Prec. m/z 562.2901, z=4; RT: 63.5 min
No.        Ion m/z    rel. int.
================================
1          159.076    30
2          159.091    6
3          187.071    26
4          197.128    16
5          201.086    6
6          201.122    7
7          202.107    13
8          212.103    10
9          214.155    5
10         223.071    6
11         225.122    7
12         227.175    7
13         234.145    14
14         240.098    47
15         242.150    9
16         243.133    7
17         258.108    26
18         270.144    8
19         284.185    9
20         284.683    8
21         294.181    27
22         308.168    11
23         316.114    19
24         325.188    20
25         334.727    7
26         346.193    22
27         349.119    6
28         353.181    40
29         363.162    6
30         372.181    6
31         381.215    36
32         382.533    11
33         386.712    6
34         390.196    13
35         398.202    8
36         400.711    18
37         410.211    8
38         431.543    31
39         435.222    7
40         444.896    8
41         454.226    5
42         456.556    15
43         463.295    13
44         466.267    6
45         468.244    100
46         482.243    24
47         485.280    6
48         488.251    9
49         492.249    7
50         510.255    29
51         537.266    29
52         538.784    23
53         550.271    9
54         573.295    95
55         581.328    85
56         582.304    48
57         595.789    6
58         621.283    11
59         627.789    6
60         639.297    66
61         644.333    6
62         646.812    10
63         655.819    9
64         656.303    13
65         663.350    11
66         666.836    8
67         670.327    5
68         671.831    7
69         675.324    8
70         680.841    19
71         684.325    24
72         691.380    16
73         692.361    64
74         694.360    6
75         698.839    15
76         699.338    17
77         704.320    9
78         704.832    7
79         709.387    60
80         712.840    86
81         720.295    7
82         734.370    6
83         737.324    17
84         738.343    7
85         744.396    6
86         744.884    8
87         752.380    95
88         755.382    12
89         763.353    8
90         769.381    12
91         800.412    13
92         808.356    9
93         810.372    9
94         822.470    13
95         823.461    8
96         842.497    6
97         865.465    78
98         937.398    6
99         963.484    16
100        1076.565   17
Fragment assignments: {"y2": 294.181, "y3": 381.215, "y4": 468.244, "y5": 581.328, "y6": 709.387, "y7": 822.470, "b3": 308.168, "b5": 550.271, "b6": 663.350, "b7": 800.412, "b7++": 400.711, "b8": 963.484, "b8++": 482.243, "b9": 1076.565, "b9++": 538.784, "b10++": 582.304, "b11++": 655.819, "b12++": 684.325, "b12+++": 456.556, "b13++": 712.840, "b14++": 769.381, "y6-H2O": 691.380, "y6-NH3": 692.361, "y6-H2O++": 346.193, "b10-H2O++": 573.295, "b11-H2O++": 646.812, "b12-H2O++": 675.324, "b13-NH3++": 704.320, "LS internal": 201.122, "QL-CO internal": 214.155, "QL internal": 242.150, "SM(ox)GG internal": 349.119, "ISSF internal": 435.222}
Best candidate: LGHNQLHYLSM(ox)GGLQISSFK, 99%
Formula: C100H156N28O29S; Calculated monoisotopic mass: 2245.1314 Da; Error: -0.0 ppm; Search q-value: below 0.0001; Order not shown by the fragments: L1-H3, N4-Q5, F19-K20

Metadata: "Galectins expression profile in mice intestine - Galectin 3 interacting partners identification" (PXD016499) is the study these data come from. Biological source: Mus musculus. Recorded for this sample: strain: C57BL/6; material: jejunum enterocytes. Proteolysis: trypsin. Fragmentation: HCD.